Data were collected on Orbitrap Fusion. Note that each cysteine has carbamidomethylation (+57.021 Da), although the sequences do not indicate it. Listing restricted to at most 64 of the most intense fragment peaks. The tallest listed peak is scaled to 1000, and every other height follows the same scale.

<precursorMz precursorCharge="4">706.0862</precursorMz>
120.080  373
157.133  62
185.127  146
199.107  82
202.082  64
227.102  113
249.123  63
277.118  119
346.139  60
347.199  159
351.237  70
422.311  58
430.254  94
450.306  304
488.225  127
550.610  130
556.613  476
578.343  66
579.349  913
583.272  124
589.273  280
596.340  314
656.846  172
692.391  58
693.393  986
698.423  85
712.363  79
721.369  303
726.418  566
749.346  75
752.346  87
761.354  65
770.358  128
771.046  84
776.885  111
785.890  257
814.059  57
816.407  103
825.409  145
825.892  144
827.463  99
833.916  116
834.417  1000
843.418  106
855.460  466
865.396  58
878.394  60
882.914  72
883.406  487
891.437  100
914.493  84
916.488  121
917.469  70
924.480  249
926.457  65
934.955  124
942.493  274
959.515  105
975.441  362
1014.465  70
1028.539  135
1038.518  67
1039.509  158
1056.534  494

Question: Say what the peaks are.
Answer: immonium F at 120.080, y1 at 185.127, internal PE-28 at 199.107, internal SN at 202.082, internal PE at 227.102, internal EF-28 at 249.123, internal EF at 277.118, y6^2 at 347.199, b3 at 351.237, a4 at 422.311, b4 at 450.306, b5 at 579.349, y15^3 at 589.273, y5 at 596.340, y12-98^2 at 656.846, y6 at 693.393, a6 at 698.423, y13-98^2 at 721.369, b6 at 726.418, internal PEETR[Label:13C(6)15N(4)]E at 752.346, y13-18^2 at 761.354, y13^2 at 770.358, y14-98^2 at 785.890, a7 at 827.463, y15-98^2 at 834.417, b7 at 855.460, y15^2 at 883.406, y16-98^2 at 891.437, a8 at 914.493, y9-98 at 916.488, b8-18 at 924.480, y17-98^2 at 934.955, b8 at 942.493, y9 at 1014.465, a9 at 1028.539, b9-18 at 1038.518, b9-17 at 1039.509, b9 at 1056.534

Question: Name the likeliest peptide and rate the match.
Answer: R[Label:13C(6)15N(4)]ALVEFESNPEETR[Label:13C(6)15N(4)]EPGS[Phospho]PPSVQR[Label:13C(6)15N(4)] - secure

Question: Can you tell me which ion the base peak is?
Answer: m/z 834.417, ion y15-98^2, the last 15 residues (PEETREPGSPPSVQR), charge 2+ after loss of phosphoric acid.